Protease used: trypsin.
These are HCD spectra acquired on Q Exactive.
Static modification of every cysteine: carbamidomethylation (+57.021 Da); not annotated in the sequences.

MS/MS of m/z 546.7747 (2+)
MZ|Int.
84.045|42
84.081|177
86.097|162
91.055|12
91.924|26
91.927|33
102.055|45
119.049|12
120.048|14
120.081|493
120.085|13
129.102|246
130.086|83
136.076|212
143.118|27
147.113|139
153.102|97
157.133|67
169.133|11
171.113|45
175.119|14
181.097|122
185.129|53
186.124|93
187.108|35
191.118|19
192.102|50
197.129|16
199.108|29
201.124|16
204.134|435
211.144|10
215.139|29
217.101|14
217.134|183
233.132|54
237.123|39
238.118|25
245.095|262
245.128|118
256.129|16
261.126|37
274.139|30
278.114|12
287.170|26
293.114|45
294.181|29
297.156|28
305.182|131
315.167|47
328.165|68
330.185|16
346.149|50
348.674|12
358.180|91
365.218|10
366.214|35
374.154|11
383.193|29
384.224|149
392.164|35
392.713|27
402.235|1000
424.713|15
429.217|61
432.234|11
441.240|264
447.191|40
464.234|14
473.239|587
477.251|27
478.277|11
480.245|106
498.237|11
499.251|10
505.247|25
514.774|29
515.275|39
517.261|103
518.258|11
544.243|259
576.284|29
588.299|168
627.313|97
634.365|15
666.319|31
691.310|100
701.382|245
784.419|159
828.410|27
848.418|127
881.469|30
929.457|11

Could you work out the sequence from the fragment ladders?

The precursor at m/z 546.7747, charge 2+, has a neutral mass of 1091.535 Da.

y series (read from the C-terminus; start 19.018, water plus a proton):
y1 147.113: +128.095 = K
y2 204.134: +57.021 = G
y3 305.182: +101.048 = T
y4 402.235: +97.053 = P
y5 517.261: +115.026 = D
y6 588.299: +71.038 = A
y7 701.382: +113.083 = L/I
y8 848.418: +147.036 = M(+15.99)
Final y -> MH+: 244.12 = tentatively F + P, or L/I + M, order unknown

Reading from the N-terminal end, the b series starts at a proton (1.007):
b2 245.128: +244.121 = tentatively F + P, or L/I + M, order unknown
b3 392.164: +147.036 = M(+15.99)
b4 505.247: +113.083 = L/I
b5 576.284: +71.037 = A
b6 691.310: +115.026 = D

The steps fix <gap 244.121>M[Oxidation]LADPTGK, where a mass stands for residues that they leave open. Leu and Ile weigh the same, so both are written L.

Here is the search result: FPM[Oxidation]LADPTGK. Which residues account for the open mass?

244.121: FP, 244.121 by calculation
The whole peptide comes to 1091.532 Da, against 1091.535 measured.

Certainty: confident
Explained peaks:
  84.081 imm K-NH3
  86.097 imm L/I
  120.081 imm F
  129.102 y1-H2O
  130.086 y1-NH3
  147.113 y1
  157.133 internal LA-CO
  171.113 internal PT-CO
  181.097 internal PT-H2O
  185.129 internal LA
  186.124 y2-H2O
  187.108 y2-NH3
  199.108 internal PT
  204.134 y2
  217.101 internal PM[Oxidation]-CO
  217.134 a2
  233.132 internal M[Oxidation]L-CO
  238.118 internal PTG-H2O
  245.095 internal PM[Oxidation]
  245.128 b2
  256.129 internal PTG
  261.126 internal M[Oxidation]L
  287.170 y3-H2O
  305.182 y3
  328.165 b3-CH4SO
  358.180 internal PM[Oxidation]L
  374.154 b3-H2O
  384.224 y4-H2O
  392.164 b3
  392.713 y8-CH4SO++
  402.235 y4
  424.713 y8++
  429.217 internal PM[Oxidation]LA
  441.240 y9-CH4SO++
  447.191 internal M[Oxidation]LAD
  464.234 y9-H2O++
  473.239 y9++
  477.251 a4
  499.251 y5-H2O
  505.247 b4
  514.774 prec-CH4SO++
  517.261 y5
  544.243 internal PM[Oxidation]LAD
  576.284 b5
  588.299 y6
  627.313 b6-CH4SO
  691.310 b6
  701.382 y7
  784.419 y8-CH4SO
  848.418 y8
  881.469 y9-CH4SO